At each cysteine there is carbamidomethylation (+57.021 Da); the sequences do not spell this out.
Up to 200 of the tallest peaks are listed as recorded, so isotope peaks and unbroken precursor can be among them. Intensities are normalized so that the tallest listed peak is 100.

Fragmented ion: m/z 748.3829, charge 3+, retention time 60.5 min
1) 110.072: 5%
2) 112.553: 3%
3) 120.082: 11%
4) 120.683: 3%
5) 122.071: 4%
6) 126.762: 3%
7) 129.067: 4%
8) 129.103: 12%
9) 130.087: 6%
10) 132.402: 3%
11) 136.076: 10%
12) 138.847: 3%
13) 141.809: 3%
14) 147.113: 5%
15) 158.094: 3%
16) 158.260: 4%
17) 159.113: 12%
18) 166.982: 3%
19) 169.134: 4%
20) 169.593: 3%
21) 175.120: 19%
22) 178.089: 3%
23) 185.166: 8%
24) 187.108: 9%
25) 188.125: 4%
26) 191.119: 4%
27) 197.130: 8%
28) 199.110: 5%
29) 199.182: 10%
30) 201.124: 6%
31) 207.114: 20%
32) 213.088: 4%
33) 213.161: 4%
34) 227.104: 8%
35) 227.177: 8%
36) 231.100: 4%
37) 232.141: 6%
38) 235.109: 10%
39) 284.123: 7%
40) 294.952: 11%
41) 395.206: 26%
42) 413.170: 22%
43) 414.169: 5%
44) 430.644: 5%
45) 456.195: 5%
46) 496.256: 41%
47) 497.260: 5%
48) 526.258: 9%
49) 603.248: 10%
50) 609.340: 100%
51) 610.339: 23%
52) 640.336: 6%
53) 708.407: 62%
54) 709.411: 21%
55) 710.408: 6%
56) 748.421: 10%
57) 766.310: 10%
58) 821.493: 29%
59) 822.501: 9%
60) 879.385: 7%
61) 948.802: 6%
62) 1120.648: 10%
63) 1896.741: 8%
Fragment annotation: Y immonium 136.076; y1-NH3+ 158.094; a2+ 159.113; y1+ 175.120; int(LV-CO) 185.166; b2+ 187.108; int(PE-CO) 199.110; int(IL-CO) 199.182; int(LV) 213.161; int(PE) 227.104; int(IL) 227.177; y2+ 232.141; y3+ 395.206; int(PEGE) 413.170; int(PEGE) isotope 414.169; y4+ 496.256; y4+ isotope 497.260; b6-H2O+ 603.248; y5+ 609.340; y5+ isotope 610.339; y6+ 708.407; y6+ isotope 709.411; b7-H2O+ 766.310; y7+ 821.493; y7+ isotope 822.501; y10+ 1120.648
Candidate: SVSSMEYIPEGEILVITYGR, fairly high, 90%
Mods: none
Calculated monoisotopic mass: 2242.1191 Da
Mass error: +3.4 ppm
Species: Homo sapiens
Stretches of unproven order: S1-V2, S3-E10, G11-I13

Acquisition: Derived from Homo sapiens. Note that fragmentation was by HCD.